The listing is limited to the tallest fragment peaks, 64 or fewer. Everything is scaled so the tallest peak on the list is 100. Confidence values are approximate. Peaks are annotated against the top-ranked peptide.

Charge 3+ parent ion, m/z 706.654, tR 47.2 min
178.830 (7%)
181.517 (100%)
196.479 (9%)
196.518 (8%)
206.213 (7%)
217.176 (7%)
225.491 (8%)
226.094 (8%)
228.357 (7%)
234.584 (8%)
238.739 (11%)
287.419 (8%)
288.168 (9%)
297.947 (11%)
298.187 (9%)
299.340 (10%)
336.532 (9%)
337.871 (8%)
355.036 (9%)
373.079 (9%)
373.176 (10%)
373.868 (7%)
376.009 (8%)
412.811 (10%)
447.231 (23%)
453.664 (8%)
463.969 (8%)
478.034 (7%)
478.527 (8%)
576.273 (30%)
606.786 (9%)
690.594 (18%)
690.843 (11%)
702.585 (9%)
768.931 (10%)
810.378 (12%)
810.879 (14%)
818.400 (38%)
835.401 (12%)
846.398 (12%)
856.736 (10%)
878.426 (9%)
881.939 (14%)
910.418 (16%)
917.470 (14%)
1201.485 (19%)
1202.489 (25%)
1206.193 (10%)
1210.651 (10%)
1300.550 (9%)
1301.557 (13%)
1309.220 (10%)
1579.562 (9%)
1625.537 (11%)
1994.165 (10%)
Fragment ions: 447.231 (y4), 576.273 (y5 +E), 818.400 (y7 +LE), 917.470 (y8 +V), 1201.485 (b12), 1300.550 (b13 +V), 1202.489 (b12 iso1), 1301.557 (b13 iso1)
Peptide: GPTSEGDGLEEEVLEEQSGR - 60%; alternatively none of these - 40%

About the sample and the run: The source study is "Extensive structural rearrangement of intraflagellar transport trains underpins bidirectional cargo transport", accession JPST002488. Source species: Chlamydomonas reinhardtii. The study determines the structure of retrograde intraflagellar transport trains in Chlamydomonas cilia using cryo-electron tomography and in situ cross-linking mass spectrometry. Cilia from a temperature-sensitive dynein-2 mutant, shifted to the restrictive temperature to enrich retrograde trains, were cross-linked with DSSO during deciliation. Size-exclusion fractions of the digest were analysed by LC-MS in two independent preparations. The sample: strain: CC-4422 (dhc1b-3, mt+); genotype: dhc1b-3 temperature-sensitive dynein-2 heavy chain mutant; material: cilia; treatment: 34 °C for 10 hours, in situ DSSO cross-linking; medium: Tris-acetate-phosphate (TAP); extract: DSSO cross-linked peptides, size exclusion chromatography fraction; fraction: SEC C4. Digestion was done with trypsin. Note that the instrument was Orbitrap Eclipse.